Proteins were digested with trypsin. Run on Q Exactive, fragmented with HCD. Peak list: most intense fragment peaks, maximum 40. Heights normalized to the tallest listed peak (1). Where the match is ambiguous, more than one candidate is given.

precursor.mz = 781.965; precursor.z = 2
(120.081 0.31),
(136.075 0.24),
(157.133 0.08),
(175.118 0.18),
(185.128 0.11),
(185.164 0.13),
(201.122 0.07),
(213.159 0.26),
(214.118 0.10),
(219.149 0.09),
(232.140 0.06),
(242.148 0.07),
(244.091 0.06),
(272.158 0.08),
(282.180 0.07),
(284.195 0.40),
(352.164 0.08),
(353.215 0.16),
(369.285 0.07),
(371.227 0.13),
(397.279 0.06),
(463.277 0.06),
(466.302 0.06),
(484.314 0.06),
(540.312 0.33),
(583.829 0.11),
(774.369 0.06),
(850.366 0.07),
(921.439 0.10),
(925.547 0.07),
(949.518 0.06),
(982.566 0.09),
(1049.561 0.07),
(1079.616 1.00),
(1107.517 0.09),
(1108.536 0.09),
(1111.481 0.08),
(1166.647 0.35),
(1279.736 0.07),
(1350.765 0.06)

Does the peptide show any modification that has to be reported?
No reportable modification.

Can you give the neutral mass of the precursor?
Evaluating 2 × (m/z − 1.00728) gives 1561.915 Da.

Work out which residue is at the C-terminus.
Arginine [R].

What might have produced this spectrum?
VLALSPGPLALQLDR
Estimated probability: 0.99
Other contenders: none

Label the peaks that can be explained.
- 157.133: int. LA-CO
- 175.118: y(1)
- 185.128: int. LA
- 185.164: a(2)
- 201.122: int. LS
- 213.159: b(2)
- 242.148: int. LQ
- 272.158: int. ALS
- 282.180: int. PLA
- 284.195: b(3)
- 369.285: a(4)
- 397.279: b(4)
- 463.277: y(8)++
- 466.302: b(5)-H2O
- 484.314: b(5)
- 540.312: y(10)++
- 583.829: y(11)++
- 925.547: y(8)
- 982.566: y(9)
- 1079.616: y(10)
- 1166.647: y(11)
- 1279.736: y(12)
- 1350.765: y(13)